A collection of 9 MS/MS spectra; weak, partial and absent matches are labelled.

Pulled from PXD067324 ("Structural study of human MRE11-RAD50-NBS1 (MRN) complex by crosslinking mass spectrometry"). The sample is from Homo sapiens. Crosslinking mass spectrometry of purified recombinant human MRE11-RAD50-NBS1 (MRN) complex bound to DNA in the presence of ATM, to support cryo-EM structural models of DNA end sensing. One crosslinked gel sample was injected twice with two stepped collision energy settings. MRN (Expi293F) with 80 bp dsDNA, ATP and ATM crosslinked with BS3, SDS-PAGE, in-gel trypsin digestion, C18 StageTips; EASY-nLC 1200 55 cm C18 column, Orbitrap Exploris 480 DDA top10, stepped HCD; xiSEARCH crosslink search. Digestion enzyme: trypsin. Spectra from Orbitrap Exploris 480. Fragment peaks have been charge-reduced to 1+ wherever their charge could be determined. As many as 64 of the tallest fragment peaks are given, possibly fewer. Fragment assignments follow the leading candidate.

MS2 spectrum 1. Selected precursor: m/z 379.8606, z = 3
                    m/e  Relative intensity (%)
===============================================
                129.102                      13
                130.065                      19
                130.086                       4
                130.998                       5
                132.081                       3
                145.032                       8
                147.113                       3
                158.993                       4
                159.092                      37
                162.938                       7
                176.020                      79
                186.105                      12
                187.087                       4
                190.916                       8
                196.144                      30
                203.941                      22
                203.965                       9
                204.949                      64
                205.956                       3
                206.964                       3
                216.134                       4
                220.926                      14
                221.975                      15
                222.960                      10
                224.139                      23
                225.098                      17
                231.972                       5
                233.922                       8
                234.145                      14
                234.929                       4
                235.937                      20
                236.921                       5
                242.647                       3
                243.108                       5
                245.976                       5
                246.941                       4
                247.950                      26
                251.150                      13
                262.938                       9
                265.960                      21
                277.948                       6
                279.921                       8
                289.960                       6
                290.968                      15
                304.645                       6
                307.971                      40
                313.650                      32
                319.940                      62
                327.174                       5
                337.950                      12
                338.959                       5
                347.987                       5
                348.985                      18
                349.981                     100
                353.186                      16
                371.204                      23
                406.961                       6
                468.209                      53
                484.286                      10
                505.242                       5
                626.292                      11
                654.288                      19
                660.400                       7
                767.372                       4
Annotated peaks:
129.102 → y1-18
130.086 → y1-17
147.113 → y1
159.092 → imm(W)
186.105 → y3^2
216.134 → y2-18
224.139 → b2-18
234.145 → y2
242.647 → y4^2
327.174 → y5-17^2
353.186 → b3-18
371.204 → y3
468.209 → b4
484.286 → y4
626.292 → a5
654.288 → b5
767.372 → b6
Likeliest peptide: QLED(-h2o)WLHSK 60% / QLE(-h2o)DWLHSK 25%
The fragments leave the site open.
Source protein: DNA repair protein RAD50 (RAD50, Q92878)

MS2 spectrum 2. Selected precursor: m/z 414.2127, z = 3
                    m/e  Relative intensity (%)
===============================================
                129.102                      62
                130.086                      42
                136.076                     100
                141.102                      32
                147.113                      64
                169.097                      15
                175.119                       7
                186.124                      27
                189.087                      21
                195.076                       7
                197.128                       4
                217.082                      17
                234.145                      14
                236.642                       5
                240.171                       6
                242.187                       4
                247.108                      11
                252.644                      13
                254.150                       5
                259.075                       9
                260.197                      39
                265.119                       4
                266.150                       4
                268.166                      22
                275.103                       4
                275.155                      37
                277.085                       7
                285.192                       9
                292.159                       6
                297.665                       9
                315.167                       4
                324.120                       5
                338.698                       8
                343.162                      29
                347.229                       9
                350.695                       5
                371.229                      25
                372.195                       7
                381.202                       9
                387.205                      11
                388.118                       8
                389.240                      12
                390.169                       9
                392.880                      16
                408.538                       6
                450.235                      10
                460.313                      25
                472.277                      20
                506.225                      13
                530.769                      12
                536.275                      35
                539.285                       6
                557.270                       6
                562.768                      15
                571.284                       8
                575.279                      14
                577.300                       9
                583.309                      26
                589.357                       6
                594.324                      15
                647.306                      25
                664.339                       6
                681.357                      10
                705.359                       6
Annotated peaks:
129.102 → y1-18
130.086 → y1-17
136.076 → imm(Y)
147.113 → y1
242.187 → y2-18
259.075 → internal M(ox)E-18
260.197 → y2
268.166 → b2-17
277.085 → internal M(ox)E
285.192 → b2
315.167 → internal K(cam)E
371.229 → y3-18
389.240 → y3
390.169 → internal M(ox)EL
392.880 → prec-64^3
408.538 → prec-17^3
472.277 → y4-64
536.275 → y4
539.285 → y8-64^2
562.768 → y8-17^2
571.284 → y8^2
577.300 → b4
647.306 → y5-17
664.339 → y5
705.359 → b5
Likeliest peptide: VK(cam)EYQM(ox)ELK 70%

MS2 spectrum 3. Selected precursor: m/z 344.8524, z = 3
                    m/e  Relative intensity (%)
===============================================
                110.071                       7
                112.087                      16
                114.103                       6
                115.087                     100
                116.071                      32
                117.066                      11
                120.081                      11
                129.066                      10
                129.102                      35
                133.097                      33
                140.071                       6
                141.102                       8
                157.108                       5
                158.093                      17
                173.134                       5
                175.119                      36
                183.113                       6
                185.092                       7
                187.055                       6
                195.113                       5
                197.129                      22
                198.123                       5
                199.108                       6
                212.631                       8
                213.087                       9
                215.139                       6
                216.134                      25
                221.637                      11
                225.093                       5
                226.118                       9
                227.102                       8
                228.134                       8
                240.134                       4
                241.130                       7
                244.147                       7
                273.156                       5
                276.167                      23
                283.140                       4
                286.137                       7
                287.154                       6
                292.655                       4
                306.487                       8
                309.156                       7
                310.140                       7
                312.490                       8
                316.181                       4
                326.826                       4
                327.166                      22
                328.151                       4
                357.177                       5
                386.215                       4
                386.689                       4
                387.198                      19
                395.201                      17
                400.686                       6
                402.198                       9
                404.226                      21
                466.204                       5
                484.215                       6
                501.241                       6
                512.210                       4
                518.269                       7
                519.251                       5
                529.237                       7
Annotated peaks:
112.087 → imm(R-17)
157.108 → y1-18
158.093 → y1-17
175.119 → y1
198.123 → b2-18
199.108 → b2-17
216.134 → b2
276.167 → y2
316.181 → y5^2
386.215 → y3-18
387.198 → y3-17
402.198 → b3
404.226 → y3
501.241 → y4-17
518.269 → y4
Likeliest peptide: SKE(cam)INQTR 35% / SK(cam)EINQTR 20% / (cam)-SKEINQTR 15%
The fragments leave the site open.

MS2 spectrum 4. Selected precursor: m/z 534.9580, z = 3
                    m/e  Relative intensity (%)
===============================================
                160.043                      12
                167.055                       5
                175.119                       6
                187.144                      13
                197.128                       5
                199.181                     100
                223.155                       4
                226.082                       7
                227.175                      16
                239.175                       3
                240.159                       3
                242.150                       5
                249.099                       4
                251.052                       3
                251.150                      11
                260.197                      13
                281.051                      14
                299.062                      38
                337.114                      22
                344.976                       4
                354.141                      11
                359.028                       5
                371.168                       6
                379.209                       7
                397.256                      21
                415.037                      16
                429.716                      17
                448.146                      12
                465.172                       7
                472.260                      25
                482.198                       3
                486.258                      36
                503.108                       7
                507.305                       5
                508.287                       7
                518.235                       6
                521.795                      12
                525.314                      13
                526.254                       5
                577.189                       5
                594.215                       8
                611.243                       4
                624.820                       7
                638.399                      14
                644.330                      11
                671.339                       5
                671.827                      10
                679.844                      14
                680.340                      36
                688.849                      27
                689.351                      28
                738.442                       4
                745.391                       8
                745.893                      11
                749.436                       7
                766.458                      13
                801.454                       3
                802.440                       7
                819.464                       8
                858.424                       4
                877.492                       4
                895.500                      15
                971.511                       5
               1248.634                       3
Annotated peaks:
199.181 → a2
223.155 → internal HL-28
226.082 → internal QD(-h2o)
227.175 → b2
242.150 → internal IQ
251.150 → internal HL
260.197 → y2
354.141 → internal QD(-h2o)Q
379.209 → internal IQH
397.256 → y3
482.198 → internal QD(-h2o)QQ
507.305 → y4-18
508.287 → y4-17
525.314 → y4
624.820 → y10^2
638.399 → y5
679.844 → y11-18^2
680.340 → y11-17^2
688.849 → y11^2
689.351 → y11^2 isotope
745.391 → y12^2
745.893 → y12^2 isotope
749.436 → y6-17
766.458 → y6
877.492 → y7-18
895.500 → y7
1248.634 → y10
Likeliest peptide: LIQD(-h2o)QQEQIQHLK 85%
Formula: C70H115N21O22
Source protein: DNA repair protein RAD50 (RAD50, Q92878)

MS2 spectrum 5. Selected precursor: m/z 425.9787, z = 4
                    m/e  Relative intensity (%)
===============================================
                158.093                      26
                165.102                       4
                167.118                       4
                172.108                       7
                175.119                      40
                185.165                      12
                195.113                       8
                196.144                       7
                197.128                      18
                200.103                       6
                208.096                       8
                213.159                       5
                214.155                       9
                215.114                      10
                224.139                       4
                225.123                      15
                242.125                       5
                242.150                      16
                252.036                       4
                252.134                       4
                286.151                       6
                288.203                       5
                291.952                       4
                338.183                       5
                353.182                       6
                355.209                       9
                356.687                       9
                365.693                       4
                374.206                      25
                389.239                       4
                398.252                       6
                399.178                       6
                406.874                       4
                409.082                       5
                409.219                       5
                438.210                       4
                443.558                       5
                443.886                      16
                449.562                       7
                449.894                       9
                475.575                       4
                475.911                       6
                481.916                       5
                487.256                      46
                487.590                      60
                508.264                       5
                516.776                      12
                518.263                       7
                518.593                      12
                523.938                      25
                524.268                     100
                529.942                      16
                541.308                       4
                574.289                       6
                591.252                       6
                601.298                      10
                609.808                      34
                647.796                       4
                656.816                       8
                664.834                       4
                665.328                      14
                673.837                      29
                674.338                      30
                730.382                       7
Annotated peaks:
158.093 → y1-17
175.119 → y1
214.155 → a2
224.139 → b2-18
225.123 → b2-17
242.150 → b2
288.203 → y2
365.693 → y11^4
406.874 → y9^3
449.562 → y10^3
449.894 → y10^3 isotope
487.256 → y11^3
487.590 → y11^3 isotope
508.264 → y7-17^2
516.776 → y7^2
529.942 → y12^3
574.289 → y8^2
601.298 → y9-17^2
609.808 → y9^2
664.834 → y10-18^2
673.837 → y10^2
674.338 → y10^2 isotope
730.382 → y11^2
Likeliest peptide: LQLQADRH(cam)QEHIR 40% / LQLQADRHQEH(cam)IR 25% / LQLQADRHQE(cam)HIR 5%
The fragments leave the site open.

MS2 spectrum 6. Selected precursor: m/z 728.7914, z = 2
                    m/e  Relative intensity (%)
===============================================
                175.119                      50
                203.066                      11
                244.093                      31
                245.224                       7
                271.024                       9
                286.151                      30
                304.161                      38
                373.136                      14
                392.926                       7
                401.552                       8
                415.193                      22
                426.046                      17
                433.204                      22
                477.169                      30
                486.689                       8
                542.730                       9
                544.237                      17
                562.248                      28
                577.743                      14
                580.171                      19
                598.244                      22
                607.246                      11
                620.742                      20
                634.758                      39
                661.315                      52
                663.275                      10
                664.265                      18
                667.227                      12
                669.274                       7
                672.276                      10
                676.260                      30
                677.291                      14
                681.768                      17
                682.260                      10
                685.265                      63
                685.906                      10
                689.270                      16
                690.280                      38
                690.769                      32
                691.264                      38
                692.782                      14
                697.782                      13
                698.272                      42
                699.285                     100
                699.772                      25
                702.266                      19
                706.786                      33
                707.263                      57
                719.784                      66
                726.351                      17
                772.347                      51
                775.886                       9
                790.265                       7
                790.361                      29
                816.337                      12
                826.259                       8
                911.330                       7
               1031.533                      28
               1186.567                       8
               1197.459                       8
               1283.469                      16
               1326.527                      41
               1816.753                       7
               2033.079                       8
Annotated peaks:
175.119 → y1
244.093 → b2
286.151 → y2-18
304.161 → y2
415.193 → y3-18
426.046 → b3
433.204 → y3
544.237 → y4-18
562.248 → y4
598.244 → y9-18^2
607.246 → y9^2
661.315 → y5
667.227 → b5
719.784 → prec-18^2
772.347 → y6-18
790.361 → y6
1031.533 → y8
Likeliest peptide: NEELKEVEEER + an iron(III) ion in place of three protons (+52.911 Da) (site open) 90%
Source protein: DNA repair protein RAD50 (RAD50, Q92878)

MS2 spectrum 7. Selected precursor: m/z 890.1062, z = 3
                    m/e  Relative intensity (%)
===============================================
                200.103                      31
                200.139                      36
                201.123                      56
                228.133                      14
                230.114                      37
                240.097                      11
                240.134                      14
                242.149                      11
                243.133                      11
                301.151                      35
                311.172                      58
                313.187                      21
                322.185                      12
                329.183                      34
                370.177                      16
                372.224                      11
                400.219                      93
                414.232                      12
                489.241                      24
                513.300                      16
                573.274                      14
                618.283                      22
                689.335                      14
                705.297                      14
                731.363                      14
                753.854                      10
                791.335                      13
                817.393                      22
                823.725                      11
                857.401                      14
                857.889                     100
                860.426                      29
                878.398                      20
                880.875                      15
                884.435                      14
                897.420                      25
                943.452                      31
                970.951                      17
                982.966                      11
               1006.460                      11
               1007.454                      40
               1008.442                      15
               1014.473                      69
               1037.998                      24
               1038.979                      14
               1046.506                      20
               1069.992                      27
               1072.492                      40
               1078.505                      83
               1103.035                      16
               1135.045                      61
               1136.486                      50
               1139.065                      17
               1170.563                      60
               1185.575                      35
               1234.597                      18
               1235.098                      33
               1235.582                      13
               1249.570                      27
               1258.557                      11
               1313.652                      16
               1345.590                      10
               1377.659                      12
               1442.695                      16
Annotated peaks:
200.103 → internal QA
201.123 → b2
230.114 → internal TQ
242.149 → internal IQ
243.133 → internal LE
301.151 → internal TQA
311.172 → b3-18
313.187 → internal QAI
329.183 → b3
372.224 → a4
400.219 → b4
414.232 → internal TQAI
489.241 → y4
513.300 → b5
618.283 → y5
689.335 → y11^2
731.363 → y6
753.854 → y12^2
878.398 → y7
884.435 → prec-17^3
897.420 → y14^2
943.452 → y8-64
970.951 → y15^2
1007.454 → y8
1014.473 → y16^2
1046.506 → y17-64^2
1069.992 → y17-17^2
1072.492 → y9-64
1078.505 → y17^2
1135.045 → y18^2
1136.486 → y9
1170.563 → y19^2
1185.575 → y10-64
1234.597 → y20^2
1235.098 → y20^2 isotope
1249.570 → y10
1377.659 → y11
Likeliest peptide: VTQAIQSFC(pam)LEKIEEM(ox)LENAER 75%

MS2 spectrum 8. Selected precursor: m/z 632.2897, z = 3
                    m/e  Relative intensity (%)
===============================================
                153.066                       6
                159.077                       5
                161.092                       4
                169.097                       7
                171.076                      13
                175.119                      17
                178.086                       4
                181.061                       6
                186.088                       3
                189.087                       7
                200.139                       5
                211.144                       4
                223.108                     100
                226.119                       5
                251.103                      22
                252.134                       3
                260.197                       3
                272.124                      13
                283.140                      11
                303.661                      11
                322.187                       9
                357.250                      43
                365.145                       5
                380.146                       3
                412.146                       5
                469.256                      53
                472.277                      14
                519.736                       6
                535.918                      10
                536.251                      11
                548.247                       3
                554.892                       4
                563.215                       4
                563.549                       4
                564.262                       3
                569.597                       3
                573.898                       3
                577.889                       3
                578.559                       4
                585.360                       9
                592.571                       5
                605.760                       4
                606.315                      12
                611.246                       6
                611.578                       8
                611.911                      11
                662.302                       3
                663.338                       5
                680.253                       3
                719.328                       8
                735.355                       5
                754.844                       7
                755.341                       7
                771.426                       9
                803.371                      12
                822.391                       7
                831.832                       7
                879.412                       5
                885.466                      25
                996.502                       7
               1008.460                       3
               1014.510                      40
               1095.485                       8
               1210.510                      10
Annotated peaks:
161.092 → a2
171.076 → b2-18
175.119 → y1
189.087 → b2
272.124 → b3-18
283.140 → internal PAN
303.661 → y4^2
322.187 → y2
469.256 → y3
535.918 → y13^3
536.251 → y13^3 isotope
548.247 → y8^2
569.597 → y14^3
605.760 → y9^2
606.315 → y4
662.302 → y10^2
719.328 → y11^2
735.355 → y5
754.844 → y12^2
755.341 → y12^2 isotope
803.371 → y13^2
822.391 → y6
1008.460 → y7
1095.485 → y8
1210.510 → y9
Likeliest peptide: STTPANLDSE(cam)SEHFFR 65%

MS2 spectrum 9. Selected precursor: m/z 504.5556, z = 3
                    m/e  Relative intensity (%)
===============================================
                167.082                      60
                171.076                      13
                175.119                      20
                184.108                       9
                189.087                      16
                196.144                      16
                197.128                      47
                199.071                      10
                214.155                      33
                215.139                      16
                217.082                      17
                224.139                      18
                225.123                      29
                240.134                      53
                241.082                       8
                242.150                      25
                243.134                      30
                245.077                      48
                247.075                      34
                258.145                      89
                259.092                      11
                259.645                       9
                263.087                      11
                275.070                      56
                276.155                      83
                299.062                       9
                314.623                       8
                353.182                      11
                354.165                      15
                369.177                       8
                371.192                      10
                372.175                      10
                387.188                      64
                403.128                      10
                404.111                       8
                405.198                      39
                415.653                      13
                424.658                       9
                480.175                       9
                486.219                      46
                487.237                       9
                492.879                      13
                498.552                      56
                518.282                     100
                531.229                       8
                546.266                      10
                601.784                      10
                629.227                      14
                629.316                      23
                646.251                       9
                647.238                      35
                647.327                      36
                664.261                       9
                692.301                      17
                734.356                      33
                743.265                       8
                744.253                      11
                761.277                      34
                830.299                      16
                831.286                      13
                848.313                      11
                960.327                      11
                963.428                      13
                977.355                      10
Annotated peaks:
189.087 → internal SE-28
199.071 → internal SE-18
215.139 → internal EL-28
217.082 → internal SE
225.123 → internal EL-18
241.082 → internal EE-18
243.134 → internal EL
258.145 → y2-18
259.092 → internal EE
259.645 → y4^2
275.070 → b2-17
276.155 → y2
354.165 → internal ELE-18
372.175 → internal ELE
387.188 → y3-18
403.128 → b3-18
404.111 → b3-17
405.198 → y3
424.658 → b7-17^2
498.552 → prec-18^3
518.282 → y4
531.229 → b4-18
546.266 → y9^2
601.784 → y10-18^2
629.316 → y5-18
646.251 → b5-18
647.238 → b5-17
647.327 → y5
664.261 → b5
692.301 → y11^2
734.356 → y6
761.277 → b6-17
848.313 → b7-17
963.428 → y8
977.355 → b8-17
Likeliest peptide: QM(diox)EKDNSELEEK 90%
Formula: C59H98N16O28S
Source protein: DNA repair protein RAD50 (RAD50, Q92878)